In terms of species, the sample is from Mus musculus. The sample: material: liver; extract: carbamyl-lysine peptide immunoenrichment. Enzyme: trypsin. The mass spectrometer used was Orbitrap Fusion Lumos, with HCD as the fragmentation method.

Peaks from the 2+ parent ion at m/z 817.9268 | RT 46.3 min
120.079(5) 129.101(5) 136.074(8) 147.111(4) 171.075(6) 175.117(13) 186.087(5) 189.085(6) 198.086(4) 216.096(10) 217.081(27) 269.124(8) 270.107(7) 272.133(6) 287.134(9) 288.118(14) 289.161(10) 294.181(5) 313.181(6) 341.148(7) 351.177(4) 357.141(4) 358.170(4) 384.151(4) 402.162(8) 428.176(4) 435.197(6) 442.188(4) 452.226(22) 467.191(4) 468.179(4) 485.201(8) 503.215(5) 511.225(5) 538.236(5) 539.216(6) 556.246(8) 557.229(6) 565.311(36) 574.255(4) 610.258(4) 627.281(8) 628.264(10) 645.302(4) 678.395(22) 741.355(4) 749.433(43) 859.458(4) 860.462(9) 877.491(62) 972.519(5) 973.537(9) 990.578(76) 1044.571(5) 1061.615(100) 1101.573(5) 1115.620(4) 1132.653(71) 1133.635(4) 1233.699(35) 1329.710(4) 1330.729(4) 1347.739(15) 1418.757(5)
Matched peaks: y1 +R 175.117, y2 +N 289.161, y3 +Y 452.226, y4 +L 565.311, y5 +I 678.395, y6 +A 749.433, y7 +Q 877.491, y8 +L 990.578, y9 +A 1061.615, y10 +A 1132.653, y11 +T 1233.699, y12 +N 1347.739, y13 +A 1418.757, b2 +TD 217.081, b3 +A 288.118, b4 +N 402.162, b5 +T 503.215, b6 +A 574.255, y2-NH3 272.133, y3-NH3 435.197, y7-NH3 860.462, y8-NH3 973.537, y9-NH3 1044.571, y10-NH3 1115.620, y12-H2O 1329.710, y12-NH3 1330.729, b3-H2O 270.107, b4-H2O 384.151, b5-H2O 485.201, b6-H2O 556.246, b6-NH3 557.229, b7-H2O 627.281, b7-NH3 628.264, b8-NH3 741.355, a2 189.085, int. AN 186.087, int. NT-H2O 198.086, int. NT 216.096, int. ANT-H2O 269.124, int. ANT 287.134, int. ANTA 358.170, Y immonium 136.074
Ranked matches:
1) TDANTAALQAILYNR (confidence 99%)
Mods: none; Calculated monoisotopic mass: 1633.8424 Da; Share of listed intensity explained: 88%; Bonds covered: 13 of 14; Observed mass: 1633.839 Da